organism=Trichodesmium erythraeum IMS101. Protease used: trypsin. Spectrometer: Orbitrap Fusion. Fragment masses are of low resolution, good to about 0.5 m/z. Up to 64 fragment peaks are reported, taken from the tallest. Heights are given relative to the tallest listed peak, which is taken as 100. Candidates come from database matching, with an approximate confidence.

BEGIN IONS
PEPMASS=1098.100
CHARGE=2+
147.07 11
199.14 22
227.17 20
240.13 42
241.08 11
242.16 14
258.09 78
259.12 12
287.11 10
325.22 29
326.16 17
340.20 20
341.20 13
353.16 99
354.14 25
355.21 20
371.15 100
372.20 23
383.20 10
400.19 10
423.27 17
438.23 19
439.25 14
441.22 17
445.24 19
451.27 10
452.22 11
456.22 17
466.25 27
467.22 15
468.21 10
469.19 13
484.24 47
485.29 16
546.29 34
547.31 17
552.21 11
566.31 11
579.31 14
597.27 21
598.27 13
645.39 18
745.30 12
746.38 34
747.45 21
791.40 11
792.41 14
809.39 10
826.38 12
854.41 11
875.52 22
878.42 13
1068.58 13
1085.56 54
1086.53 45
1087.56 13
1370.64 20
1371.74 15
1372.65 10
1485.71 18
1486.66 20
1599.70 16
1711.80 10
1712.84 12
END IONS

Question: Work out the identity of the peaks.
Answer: 147.07 y1 +K, 445.24 y4 +NAI, 546.29 y5 +T, 645.39 y6 +V, 746.38 y7 +T, 875.52 y8 +E, 1085.56 y10 +PI, 1370.64 y13 +GNN, 1485.71 y14 +D, 1711.80 y16 +II, 258.09 b2 +EQ, 371.15 b3 +L, 484.24 b4 +I, 597.27 b5 +I, 242.16 y2-H2O, 1068.58 y10-NH3, 240.13 b2-H2O, 353.16 b3-H2O, 466.25 b4-H2O, 579.31 b5-H2O, 456.22 a4, 854.41 a8, 372.20 b3 13C, 485.29 b4 13C, 747.45 y7 13C, 1086.53 y10 13C, 1371.74 y13 13C, 1486.66 y14 13C, 1712.84 y16 13C

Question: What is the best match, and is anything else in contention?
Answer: EQLIIIDGNNPIETVTNAIK
Confidence in the match: very strong